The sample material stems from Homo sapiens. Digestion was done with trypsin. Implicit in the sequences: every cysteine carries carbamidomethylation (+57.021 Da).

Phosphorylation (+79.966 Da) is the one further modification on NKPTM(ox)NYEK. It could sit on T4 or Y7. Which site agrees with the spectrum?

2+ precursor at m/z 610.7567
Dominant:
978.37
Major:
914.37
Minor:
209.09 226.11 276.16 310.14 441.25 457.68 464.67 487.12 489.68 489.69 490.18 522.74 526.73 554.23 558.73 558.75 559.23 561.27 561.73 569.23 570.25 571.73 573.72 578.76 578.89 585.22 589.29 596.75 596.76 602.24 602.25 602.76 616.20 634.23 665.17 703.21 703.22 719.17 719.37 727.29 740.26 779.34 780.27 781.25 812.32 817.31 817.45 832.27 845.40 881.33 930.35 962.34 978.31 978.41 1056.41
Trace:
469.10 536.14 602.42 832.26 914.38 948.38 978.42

There is a fit between b4 at 441.25 and y5 at 780.27 and Y7, and none between b4 at 441.25 and y5 at 780.27 and T4. The site is Y7, that is, NKPTM(ox)NY(ph)EK.

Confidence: 95%
Matched peaks: 276.16 (y2); 780.27 (y5); 978.37 (y7); 489.69 (y7^2); 441.25 (b4); 616.20 (y4-NH3); 914.37 (y7-CH4SO); 464.67 (b7-NH3^2); 578.76 (prec-CH4SO^2); 602.24 (prec-NH3^2); 487.12 (int NY(ph)E); 703.22 (int PTM(ox)NY(ph)); 832.26 (int PTM(ox)NY(ph)E)